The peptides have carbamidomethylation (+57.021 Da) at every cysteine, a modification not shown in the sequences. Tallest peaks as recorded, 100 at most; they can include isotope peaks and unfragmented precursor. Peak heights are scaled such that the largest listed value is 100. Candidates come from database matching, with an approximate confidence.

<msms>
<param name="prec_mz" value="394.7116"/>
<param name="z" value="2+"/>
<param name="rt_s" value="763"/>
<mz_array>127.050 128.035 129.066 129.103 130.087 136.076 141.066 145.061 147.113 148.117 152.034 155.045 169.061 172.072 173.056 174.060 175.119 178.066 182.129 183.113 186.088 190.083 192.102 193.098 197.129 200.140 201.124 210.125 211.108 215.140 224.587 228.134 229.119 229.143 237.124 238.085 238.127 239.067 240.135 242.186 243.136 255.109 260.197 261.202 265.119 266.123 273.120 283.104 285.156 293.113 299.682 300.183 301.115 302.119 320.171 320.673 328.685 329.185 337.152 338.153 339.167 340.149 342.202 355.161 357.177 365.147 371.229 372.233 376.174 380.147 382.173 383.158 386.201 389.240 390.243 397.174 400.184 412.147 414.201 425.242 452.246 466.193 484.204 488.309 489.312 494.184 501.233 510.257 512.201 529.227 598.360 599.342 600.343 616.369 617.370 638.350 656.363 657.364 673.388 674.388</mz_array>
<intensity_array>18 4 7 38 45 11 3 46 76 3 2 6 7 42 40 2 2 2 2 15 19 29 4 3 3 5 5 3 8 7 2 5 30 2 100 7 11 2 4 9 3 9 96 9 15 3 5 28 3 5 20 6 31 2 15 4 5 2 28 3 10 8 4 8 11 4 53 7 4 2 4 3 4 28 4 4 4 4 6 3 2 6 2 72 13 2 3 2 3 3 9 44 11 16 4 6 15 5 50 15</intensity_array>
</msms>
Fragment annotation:
  147.113 y1 +K
  260.197 y2 +I
  389.240 y3 +E
  488.309 y4 +V
  616.369 y5 +Q
  673.388 y6 +G
  173.056 b2 +N[Deamidated]G
  301.115 b3 +Q
  400.184 b4 +V
  529.227 b5 +E
  129.103 y1-H2O
  130.087 y1-NH3
  242.186 y2-H2O
  371.229 y3-H2O
  598.360 y5-H2O
  599.342 y5-NH3
  299.682 y5-H2O 2+
  656.363 y6-NH3
  328.685 y6-NH3 2+
  155.045 b2-H2O
  283.104 b3-H2O
  382.173 b4-H2O
  383.158 b4-NH3
  512.201 b5-NH3
  145.061 a2
  273.120 a3
  501.233 a5
  386.201 p-NH3 2+
  186.088 int GQ
  200.140 int QV-CO
  201.124 int VE-CO
  211.108 int VE-H2O
  215.140 int EI-CO
  228.134 int QV
  229.119 int VE
  243.136 int EI
  285.156 int GQV
  339.167 int QVE-H2O
  342.202 int VEI
  357.177 int QVE
  414.201 int GQVE
  148.117 y1 13C
  174.060 b2 13C
  261.202 y2 13C
  300.183 y5-H2O 2+ 13C
  302.119 b3 13C
  329.185 y6-NH3 2+ 13C
  372.233 y3-H2O 13C
  390.243 y3 13C
  489.312 y4 13C
  600.343 y5-NH3 13C
  617.370 y5 13C
  657.364 y6-NH3 13C
  674.388 y6 13C
Proposed peptides:
1. N[Deamidated]GQVEIK (confident)
Modified residues: deamidation on N1 | Molecular formula: C33H57N9O13 | Monoisotopic mass: 787.4076 Da | Intensity explained: 69% | Cleavages seen: 6 of 6 | Source protein: C4b-binding protein alpha chain (C4BPA, P04003) | Observed mass: 787.409 Da | Stretches of unproven order: none

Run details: This sample is of Homo sapiens origin. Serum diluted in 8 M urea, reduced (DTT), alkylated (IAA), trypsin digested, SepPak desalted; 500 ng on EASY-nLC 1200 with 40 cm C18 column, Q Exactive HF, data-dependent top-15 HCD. Conditions of this sample: material: serum; clinical group: HLA-conferred type 1 diabetes risk; time: time of delivery. The protease used was trypsin. The instrument in this experiment was Q Exactive HF; ions were fragmented by HCD.